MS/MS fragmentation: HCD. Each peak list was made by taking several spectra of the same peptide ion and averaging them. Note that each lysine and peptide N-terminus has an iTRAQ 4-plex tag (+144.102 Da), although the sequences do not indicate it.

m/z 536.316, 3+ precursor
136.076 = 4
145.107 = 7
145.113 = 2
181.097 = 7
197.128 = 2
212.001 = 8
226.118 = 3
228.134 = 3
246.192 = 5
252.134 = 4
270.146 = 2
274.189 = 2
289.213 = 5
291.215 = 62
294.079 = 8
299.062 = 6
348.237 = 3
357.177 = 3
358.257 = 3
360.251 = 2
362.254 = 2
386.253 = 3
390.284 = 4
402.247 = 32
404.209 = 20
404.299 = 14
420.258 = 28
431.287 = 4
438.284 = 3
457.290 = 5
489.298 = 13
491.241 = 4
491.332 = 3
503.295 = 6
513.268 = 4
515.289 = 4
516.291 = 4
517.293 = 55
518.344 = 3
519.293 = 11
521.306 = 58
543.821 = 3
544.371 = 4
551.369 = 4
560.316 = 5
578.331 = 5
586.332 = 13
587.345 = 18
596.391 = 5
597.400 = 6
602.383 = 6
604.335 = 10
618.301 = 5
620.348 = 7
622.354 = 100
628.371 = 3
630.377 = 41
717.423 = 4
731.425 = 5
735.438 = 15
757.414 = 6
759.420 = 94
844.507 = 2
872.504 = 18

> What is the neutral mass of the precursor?
1605.926 Da, obtained as 3 × (m/z − 1.00728).

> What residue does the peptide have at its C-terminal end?
It is lysine (K).

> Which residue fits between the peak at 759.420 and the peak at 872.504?
The two peaks differ by 113.084; this matches leucine or isoleucine (L/I), residue mass 113.084.

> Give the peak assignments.
291.215 = y1, 420.258 = y2, 521.306 = y3, 622.354 = y4, 735.438 = y5, 404.209 = b2, 517.293 = b3, 630.377 = b4, 759.420 = b5, 872.504 = b6, 274.189 = y1-NH3, 402.247 = y2-H2O, 503.295 = y3-H2O, 604.335 = y4-H2O, 717.423 = y5-H2O, 602.383 = a4, 731.425 = a5, 844.507 = a6, 145.107 = cleaved tag

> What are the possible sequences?
- MQLLEIITTEK 99%